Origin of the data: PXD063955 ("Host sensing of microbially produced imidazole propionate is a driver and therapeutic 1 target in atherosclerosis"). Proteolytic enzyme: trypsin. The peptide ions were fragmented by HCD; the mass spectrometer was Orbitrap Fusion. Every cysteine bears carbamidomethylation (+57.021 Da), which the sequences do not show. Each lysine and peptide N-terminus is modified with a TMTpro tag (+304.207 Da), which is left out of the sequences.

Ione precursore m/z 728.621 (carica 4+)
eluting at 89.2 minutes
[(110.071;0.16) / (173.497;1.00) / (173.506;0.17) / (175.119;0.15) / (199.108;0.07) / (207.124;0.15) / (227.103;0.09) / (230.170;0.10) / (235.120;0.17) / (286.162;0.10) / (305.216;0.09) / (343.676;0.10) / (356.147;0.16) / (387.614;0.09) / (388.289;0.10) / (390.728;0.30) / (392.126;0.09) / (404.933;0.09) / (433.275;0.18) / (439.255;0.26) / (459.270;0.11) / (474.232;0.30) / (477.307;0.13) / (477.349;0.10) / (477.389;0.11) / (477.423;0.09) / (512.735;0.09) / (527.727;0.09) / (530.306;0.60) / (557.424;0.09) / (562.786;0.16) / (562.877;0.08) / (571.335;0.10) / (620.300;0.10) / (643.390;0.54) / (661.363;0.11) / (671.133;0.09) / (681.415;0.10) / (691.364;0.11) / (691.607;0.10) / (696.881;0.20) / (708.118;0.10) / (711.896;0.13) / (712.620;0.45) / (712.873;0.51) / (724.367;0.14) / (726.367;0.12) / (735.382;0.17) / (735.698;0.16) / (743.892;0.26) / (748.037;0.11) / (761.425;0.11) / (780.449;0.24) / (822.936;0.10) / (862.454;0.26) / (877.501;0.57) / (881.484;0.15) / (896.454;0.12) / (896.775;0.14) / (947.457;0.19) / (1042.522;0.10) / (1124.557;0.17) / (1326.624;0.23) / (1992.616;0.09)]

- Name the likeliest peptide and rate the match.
  1. QM(+15.99)EKDETVSDCSPHIANIGR (near certain, 99%)

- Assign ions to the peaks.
  imm H = 110.071, y1 = 175.119, intact tag = 305.216, y7^2 = 390.728, b1 = 433.275, y8^2 = 439.255, y4 = 459.270, y5 = 530.306, y10^2 = 562.786, b4^2 = 571.335, y11^2 = 620.300, y6 = 643.390, precursor-CH4SO^4 = 712.620, precursor-CH4SO^4 M+1 = 712.873, precursor-NH3^4 = 724.367, b7-NH3^2 = 735.382, b7^2 = 743.892, y7 = 780.449, y8 = 877.501, y10 = 1124.557, y12 = 1326.624